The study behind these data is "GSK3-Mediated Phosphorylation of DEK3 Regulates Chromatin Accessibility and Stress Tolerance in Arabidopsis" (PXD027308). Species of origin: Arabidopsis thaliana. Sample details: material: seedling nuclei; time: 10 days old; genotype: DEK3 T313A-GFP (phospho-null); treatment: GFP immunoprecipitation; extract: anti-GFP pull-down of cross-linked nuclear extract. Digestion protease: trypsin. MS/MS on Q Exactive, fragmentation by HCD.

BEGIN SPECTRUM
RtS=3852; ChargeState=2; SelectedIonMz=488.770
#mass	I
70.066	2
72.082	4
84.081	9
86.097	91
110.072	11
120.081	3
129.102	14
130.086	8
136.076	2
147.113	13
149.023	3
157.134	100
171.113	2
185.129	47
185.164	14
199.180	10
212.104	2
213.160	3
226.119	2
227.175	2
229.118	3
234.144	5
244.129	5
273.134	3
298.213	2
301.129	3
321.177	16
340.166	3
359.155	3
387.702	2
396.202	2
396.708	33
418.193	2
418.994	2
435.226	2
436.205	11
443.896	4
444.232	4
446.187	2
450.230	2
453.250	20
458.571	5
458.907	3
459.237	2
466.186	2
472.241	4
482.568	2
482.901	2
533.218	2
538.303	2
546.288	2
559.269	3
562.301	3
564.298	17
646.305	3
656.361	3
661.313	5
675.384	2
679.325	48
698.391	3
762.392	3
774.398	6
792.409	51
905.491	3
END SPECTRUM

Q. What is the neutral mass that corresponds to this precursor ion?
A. The calculation (m/z − 1.00728) × 2 returns 975.525 Da.

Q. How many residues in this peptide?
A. It contains 9 residues.

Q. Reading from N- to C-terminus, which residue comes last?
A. Lysine, K.

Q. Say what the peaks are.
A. y1+ at 147.113; y2+ at 234.144; y3+ at 321.177; y4+ at 436.205; y5+ at 564.298; y6+ at 679.325; y6++ at 340.166; y7+ at 792.409; y7++ at 396.708; y8+ at 905.491; y8++ at 453.250; b2+ at 185.129; b3+ at 298.213; b6+ at 656.361; y1-H2O+ at 129.102; y1-NH3+ at 130.086; y4-H2O+ at 418.193; y5-H2O+ at 546.288; y6-H2O+ at 661.313; y7-H2O+ at 774.398; y7-H2O++ at 387.702; a2+ at 157.134; int(LI-CO) at 199.180; int(LI) at 227.175; int(ID) at 229.118; int(DK) at 244.129; int(DKD) at 359.155; int(DKDS) at 446.187; int(IDKD) at 472.241; immonium K-NH3 at 84.081; immonium L/I at 86.097

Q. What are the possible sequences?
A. ALIDKDSSK
Match probability: 99%
Runners-up: n/a

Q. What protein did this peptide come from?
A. DEK domain-containing chromatin-associated protein 3 (DEK3, Q9SUA1), residues 331 to 339; it is shared, with other genes numbering 3.